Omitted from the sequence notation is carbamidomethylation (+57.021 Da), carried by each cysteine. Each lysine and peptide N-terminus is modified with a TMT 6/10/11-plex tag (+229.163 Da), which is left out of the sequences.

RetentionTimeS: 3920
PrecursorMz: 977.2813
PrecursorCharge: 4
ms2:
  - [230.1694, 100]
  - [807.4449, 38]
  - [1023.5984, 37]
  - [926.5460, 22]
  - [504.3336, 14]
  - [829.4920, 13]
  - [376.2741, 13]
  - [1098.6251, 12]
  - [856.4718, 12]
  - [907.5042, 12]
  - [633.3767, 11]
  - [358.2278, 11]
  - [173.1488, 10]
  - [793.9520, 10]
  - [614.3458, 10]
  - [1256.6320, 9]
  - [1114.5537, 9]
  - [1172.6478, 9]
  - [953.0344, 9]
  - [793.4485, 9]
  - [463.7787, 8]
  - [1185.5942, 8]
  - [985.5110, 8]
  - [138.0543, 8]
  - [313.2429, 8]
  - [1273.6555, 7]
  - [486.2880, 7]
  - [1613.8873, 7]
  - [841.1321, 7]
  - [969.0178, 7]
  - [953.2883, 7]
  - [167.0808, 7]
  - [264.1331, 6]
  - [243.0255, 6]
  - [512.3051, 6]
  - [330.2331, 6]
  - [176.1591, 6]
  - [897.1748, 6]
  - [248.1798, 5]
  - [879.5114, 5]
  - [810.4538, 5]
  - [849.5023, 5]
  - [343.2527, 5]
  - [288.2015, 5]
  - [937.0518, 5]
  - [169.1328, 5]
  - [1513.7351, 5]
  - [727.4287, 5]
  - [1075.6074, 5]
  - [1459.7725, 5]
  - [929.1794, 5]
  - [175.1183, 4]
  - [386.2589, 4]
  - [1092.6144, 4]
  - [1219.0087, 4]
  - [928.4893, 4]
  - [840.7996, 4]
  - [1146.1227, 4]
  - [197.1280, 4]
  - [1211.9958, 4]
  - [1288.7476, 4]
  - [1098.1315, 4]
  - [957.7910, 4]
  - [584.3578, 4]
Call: QQQLEEEAAKPPEPEKPVS[Phospho]PPPVEQK
Posterior probability: 99%
Monoisotopic mass: 3905.0999 Da | Matched intensity: 68% | Bond coverage: 18 of 25 | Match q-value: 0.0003 | From protein: Nuclear receptor corepressor 1 (NCOR1, O75376) | Location: 206-231 | Organism: Homo sapiens
Matched peaks: PV-CO internal = 169.1328 | PV internal = 197.1280 | intact tag = 230.1694 | a1 = 330.2331 | b1 = 358.2278 | y1 = 376.2741 | y6²⁺ = 463.7787 | b2 = 486.2880 | y2 = 504.3336 | y7²⁺ = 512.3051 | PEK internal = 584.3578 | b3 = 614.3458 | y3 = 633.3767 | b4 = 727.4287 | b10²⁺ = 807.4449 | PEPEK internal = 810.4538 | y5 = 829.4920 | b16³⁺ = 840.7996 | b16³⁺ M+1 = 841.1321 | b5 = 856.4718 | PPEPEK internal = 907.5042 | y6 = 926.5460 | b13²⁺ = 969.0178 | b6 = 985.5110 | y7 = 1023.5984 | y8-H3PO4 = 1092.6144 | y16-H3PO4²⁺ = 1098.1315 | b7 = 1114.5537 | b8 = 1185.5942 | b9 = 1256.6320 | y10-H3PO4 = 1288.7476 | b10 = 1613.8873

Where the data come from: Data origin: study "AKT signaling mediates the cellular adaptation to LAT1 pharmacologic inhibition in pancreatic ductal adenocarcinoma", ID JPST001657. The sample was obtained from Homo sapiens. Proteins were subjected to digestion with trypsin. For these measurements the instrument was Q Exactive.